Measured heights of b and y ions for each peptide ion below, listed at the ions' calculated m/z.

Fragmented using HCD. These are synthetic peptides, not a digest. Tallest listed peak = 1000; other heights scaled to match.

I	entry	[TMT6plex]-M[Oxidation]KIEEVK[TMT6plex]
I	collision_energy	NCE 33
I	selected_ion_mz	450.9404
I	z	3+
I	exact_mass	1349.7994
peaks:
238.176=40 "y(2)^2"
253.154=30 "b(2)^2"
309.696=80 "b(3)^2"
367.218=10 "y(4)^2"
374.217=100 "b(4)^2"
376.276=1000 "y(1)"
377.206=70 "b(1)"
438.739=80 "b(5)^2"
475.344=550 "y(2)"
487.808=30 "y(6)^2"
488.273=30 "b(6)^2"
505.301=160 "b(2)"
604.387=410 "y(3)"
618.385=50 "b(3)"
733.429=260 "y(4)"
747.427=20 "b(4)"
846.513=20 "y(5)"
END

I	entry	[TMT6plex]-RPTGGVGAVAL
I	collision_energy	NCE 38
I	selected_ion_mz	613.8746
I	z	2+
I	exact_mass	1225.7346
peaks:
132.102=110 "y(1)"
203.139=210 "y(2)"
349.711=10 "b(5)^2"
386.271=70 "b(1)"
399.245=30 "b(6)^2"
427.756=230 "b(7)^2"
463.274=1000 "b(8)^2"
512.809=690 "b(9)^2"
548.327=340 "b(10)^2"
698.415=10 "b(5)"
797.483=30 "b(6)"
854.505=70 "b(7)"
925.542=320 "b(8)"
1024.610=90 "b(9)"
1095.647=20 "b(10)"
END

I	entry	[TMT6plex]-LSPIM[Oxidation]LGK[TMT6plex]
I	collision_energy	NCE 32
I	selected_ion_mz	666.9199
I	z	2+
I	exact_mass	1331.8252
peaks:
343.254=830 "b(1)"
376.276=160 "y(1)"
430.286=1000 "b(2)"
433.297=360 "y(2)"
452.280=90 "y(6)^2"
495.796=120 "y(7)^2"
546.381=240 "y(3)"
640.423=180 "b(4)"
693.417=120 "y(4)"
787.459=70 "b(5)"
806.501=40 "y(5)"
900.543=60 "b(6)"
903.553=460 "y(6)"
957.564=50 "b(7)"
990.586=390 "y(7)"
END

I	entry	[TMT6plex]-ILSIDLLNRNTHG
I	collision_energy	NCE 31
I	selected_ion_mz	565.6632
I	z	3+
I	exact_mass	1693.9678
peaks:
213.098=260 "y(2)"
343.254=100 "b(1)"
406.212=110 "y(7)^2"
456.338=140 "b(2)"
462.754=700 "y(8)^2"
543.370=250 "b(3)"
634.400=50 "b(9)^2"
656.454=90 "b(4)"
691.422=190 "b(10)^2"
698.333=280 "y(6)"
741.946=1000 "b(11)^2"
771.481=890 "b(5)"
811.417=170 "y(7)"
884.565=230 "b(6)"
1039.528=70 "y(9)"
END

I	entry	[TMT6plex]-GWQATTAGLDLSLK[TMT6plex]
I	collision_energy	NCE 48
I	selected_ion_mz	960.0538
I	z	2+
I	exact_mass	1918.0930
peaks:
287.192=1000 "b(1)"
376.276=510 "y(1)"
473.271=620 "b(2)"
489.360=170 "y(2)"
576.392=180 "y(3)"
601.330=810 "b(3)"
672.367=340 "b(4)"
689.476=150 "y(4)"
773.414=170 "b(5)"
804.503=50 "y(5)"
874.462=100 "b(6)"
945.499=50 "b(7)"
974.608=20 "y(7)"
1002.521=60 "b(8)"
1115.605=20 "b(9)"
1230.632=60 "b(10)"
END

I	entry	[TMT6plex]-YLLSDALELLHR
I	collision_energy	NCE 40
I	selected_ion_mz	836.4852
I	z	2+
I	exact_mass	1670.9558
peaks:
175.119=920 "y(1)"
312.178=180 "y(2)"
393.234=1000 "b(1)"
425.262=100 "y(3)"
506.318=650 "b(2)"
538.346=420 "y(4)"
619.402=340 "b(3)"
667.389=50 "y(5)"
706.434=130 "b(4)"
780.473=40 "y(6)"
821.461=610 "b(5)"
851.510=770 "y(7)"
892.498=410 "b(6)"
966.537=70 "y(8)"
1005.582=210 "b(7)"
1053.569=250 "y(9)"
1134.624=390 "b(8)"
1166.653=190 "y(10)"
1247.708=130 "b(9)"
1279.737=170 "y(11)"
1360.792=30 "b(10)"
END

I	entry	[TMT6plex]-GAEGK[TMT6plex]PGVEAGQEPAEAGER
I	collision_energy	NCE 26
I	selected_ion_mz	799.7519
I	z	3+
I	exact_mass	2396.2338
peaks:
175.119=273 "y(1)"
287.192=30 "b(1)"
358.229=61 "b(2)"
361.183=30 "y(3)"
432.220=424 "y(4)"
451.279=606 "b(5)^2"
487.271=182 "b(3)"
528.316=91 "b(7)^2"
577.850=364 "b(8)^2"
642.372=636 "b(9)^2"
677.890=303 "b(10)^2"
706.401=151 "b(11)^2"
729.353=545 "y(7)"
748.852=121 "y(15)^2"
770.430=242 "b(12)^2"
834.951=1000 "b(13)^2"
858.395=91 "y(8)"
901.551=91 "b(5)"
918.996=61 "b(15)^2"
955.992=182 "y(17)^2"
983.518=394 "b(16)^2"
986.454=30 "y(9)"
1019.036=61 "b(17)^2"
1020.513=61 "y(18)^2"
1043.475=121 "y(10)"
1056.032=30 "y(19)^2"
1112.068=212 "b(19)^2"
1114.512=151 "y(11)"
1243.555=91 "y(12)"
1496.698=91 "y(15)"
END

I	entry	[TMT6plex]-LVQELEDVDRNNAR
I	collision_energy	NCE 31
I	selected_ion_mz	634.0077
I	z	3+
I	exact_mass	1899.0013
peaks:
175.119=260 "y(1)"
246.156=40 "y(2)"
315.675=910 "y(5)^2"
343.254=170 "b(1)"
360.199=40 "y(3)"
373.189=30 "y(6)^2"
422.723=1000 "y(7)^2"
442.323=180 "b(2)"
474.242=90 "y(4)"
480.236=330 "y(8)^2"
544.758=10 "y(9)^2"
570.381=190 "b(3)"
601.300=310 "y(10)^2"
630.343=40 "y(5)"
665.821=30 "y(11)^2"
699.424=500 "b(4)"
713.891=40 "b(10)^2"
729.850=60 "y(12)^2"
770.912=30 "b(11)^2"
779.384=170 "y(13)^2"
812.508=110 "b(5)"
827.934=130 "b(12)^2"
863.452=170 "b(13)^2"
941.551=120 "b(6)"
1056.578=330 "b(7)"
1270.673=150 "b(9)"
END